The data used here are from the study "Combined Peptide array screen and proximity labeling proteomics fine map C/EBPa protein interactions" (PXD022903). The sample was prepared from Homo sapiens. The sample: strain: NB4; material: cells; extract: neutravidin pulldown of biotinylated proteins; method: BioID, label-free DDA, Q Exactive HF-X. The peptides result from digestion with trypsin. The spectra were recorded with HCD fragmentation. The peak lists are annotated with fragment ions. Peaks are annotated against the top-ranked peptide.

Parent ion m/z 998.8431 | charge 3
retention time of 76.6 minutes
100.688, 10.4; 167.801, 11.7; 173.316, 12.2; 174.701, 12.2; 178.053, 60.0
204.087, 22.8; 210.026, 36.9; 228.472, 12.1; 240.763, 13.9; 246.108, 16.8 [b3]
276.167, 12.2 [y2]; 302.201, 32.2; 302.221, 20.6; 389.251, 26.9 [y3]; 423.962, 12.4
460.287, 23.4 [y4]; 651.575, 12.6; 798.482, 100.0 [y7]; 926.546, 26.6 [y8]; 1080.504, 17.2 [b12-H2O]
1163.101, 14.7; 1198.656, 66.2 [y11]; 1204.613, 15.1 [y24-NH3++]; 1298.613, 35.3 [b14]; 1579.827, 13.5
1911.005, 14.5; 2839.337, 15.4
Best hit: STGIPNGPTADSSLPTNSVSGQQPQLALTR, high
Mods: none | Mass error: +0.7 ppm | Taxon: Homo sapiens | Observed mass: 2993.507 Da